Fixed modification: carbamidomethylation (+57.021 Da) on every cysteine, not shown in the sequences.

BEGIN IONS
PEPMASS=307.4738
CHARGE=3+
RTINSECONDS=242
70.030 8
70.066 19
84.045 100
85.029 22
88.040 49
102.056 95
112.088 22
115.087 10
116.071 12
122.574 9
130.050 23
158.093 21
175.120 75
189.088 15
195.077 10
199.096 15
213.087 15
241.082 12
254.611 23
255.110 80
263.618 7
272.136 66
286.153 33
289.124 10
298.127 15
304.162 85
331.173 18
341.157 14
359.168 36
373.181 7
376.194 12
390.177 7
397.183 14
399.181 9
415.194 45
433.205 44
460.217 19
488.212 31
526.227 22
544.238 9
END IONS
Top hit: DRSEEER, probability 0.98
Chemical formula: C34H57N13O17 | Monoisotopic mass: 919.3995 Da | Error: +0.0 ppm | Bond coverage: 5 of 6 | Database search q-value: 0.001
Peak labels: imm(E-H2O) = 84.05 | a1 = 88.04 | imm(E) = 102.06 | imm(R-NH3) = 112.09 | y1-NH3 = 158.09 | y1 = 175.12 | b2-NH3 = 255.11 | b2 = 272.14 | y2-H2O = 286.15 | y2 = 304.16 | a3 = 331.17 | b3-H2O = 341.16 | b3 = 359.17 | int RSE = 373.18 | y3-H2O = 415.19 | y3 = 433.21 | a4 = 460.22 | b4 = 488.21 | y4-H2O = 544.24

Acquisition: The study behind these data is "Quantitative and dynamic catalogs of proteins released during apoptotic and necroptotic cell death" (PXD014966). The sample is from Homo sapiens. Recorded for this sample: time: 7 h; method: label-free. Proteolysis was carried out with trypsin. Fragment ions were generated by HCD.